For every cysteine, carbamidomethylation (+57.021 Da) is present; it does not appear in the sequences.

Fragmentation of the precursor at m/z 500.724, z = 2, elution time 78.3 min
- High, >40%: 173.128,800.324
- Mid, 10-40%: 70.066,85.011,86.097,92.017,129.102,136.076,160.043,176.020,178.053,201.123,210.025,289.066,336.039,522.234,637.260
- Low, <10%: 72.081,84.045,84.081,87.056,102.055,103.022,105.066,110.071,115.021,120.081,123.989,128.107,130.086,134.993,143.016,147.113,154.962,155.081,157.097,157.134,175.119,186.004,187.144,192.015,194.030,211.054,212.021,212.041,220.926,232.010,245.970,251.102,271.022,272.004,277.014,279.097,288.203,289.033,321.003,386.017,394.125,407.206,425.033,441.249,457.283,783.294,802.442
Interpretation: SIYDDMTR
Assignment confidence: 99%
PTMs: none; Calculated monoisotopic mass: 999.4331 Da; Explained intensity: 47%; Bonds covered: 5 of 7; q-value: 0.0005
Identified fragments:
m/z 175.119: y1
m/z 407.206: y3
m/z 522.234: y4
m/z 637.260: y5
m/z 800.324: y6
m/z 201.123: b2
m/z 783.294: y6-17
m/z 173.128: a2
m/z 251.102: int YD-28
m/z 279.097: int YD
m/z 394.125: int YDD
m/z 86.097: imm. L/I
m/z 136.076: imm. Y

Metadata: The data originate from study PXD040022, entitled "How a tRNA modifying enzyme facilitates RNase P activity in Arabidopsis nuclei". Sample origin: Nicotiana benthamiana. Conditions of this sample: material: leaves; extract: immunoprecipitation. Proteins were subjected to digestion with trypsin. Instrument of acquisition: Q Exactive.